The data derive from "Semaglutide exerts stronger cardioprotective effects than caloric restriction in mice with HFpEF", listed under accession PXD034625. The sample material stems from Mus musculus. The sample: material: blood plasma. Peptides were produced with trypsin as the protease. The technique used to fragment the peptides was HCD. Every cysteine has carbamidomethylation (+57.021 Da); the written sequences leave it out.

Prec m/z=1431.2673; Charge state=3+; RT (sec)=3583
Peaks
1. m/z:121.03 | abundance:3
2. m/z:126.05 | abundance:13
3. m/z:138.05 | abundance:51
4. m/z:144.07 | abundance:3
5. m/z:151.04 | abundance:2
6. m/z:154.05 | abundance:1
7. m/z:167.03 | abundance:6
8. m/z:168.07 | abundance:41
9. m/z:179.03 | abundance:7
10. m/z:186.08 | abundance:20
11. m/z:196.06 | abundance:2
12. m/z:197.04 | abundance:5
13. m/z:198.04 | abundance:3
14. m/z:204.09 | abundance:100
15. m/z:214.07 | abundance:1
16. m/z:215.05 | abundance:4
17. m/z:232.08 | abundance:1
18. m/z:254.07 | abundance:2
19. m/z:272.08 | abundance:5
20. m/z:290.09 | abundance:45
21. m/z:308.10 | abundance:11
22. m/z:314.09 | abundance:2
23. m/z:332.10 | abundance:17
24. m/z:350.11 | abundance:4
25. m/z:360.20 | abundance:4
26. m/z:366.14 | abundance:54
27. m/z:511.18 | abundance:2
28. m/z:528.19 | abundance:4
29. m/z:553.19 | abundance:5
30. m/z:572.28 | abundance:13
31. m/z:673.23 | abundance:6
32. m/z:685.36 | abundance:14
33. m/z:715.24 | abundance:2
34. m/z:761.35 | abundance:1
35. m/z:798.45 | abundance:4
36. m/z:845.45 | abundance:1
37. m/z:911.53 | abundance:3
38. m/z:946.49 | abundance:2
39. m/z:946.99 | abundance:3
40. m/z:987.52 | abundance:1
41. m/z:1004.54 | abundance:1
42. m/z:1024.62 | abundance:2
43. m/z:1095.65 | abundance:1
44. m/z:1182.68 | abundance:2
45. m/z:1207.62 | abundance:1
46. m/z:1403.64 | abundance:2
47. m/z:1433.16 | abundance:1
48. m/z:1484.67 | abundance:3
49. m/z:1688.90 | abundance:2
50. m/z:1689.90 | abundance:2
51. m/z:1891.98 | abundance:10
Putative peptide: YTGN(HexNAc5Hex6NeuGc2)ASALLILPDQGR isolated at M+1
Assignment confidence: good, 90%
PTMs: an N-glycan of composition HexNAc5Hex6NeuGc2 on N4
Molecular formula: C172H280N28O97
Explained intensity: 80%
Bond coverage: 8 of 15
From protein: Serine protease inhibitor A3K (Serpina3k, P07759)
Neutral mass: 4290.780 Da (M+1 peak)
Marked peaks: 138.05: ox HexNAc fragment, 144.07: ox HexNAc fragment, 168.07: ox HexNAc-2H2O, 186.08: ox HexNAc-H2O, 204.09: ox HexNAc, 290.09: ox NeuGc-H2O, 308.10: ox NeuGc, 360.20: y3, 366.14: ox HexHexNAc, 528.19: ox Hex2HexNAc, 572.28: y5, 685.36: y6, 761.35: b8-NH3, 798.45: y7, 911.53: y8, 946.49: Y1++, 946.99: Y1++ isotope, 987.52: b10-NH3, 1004.54: b10, 1024.62: y9, 1095.65: y10, 1182.68: y11, 1688.90: Y0, 1689.90: Y0 isotope, 1891.98: Y1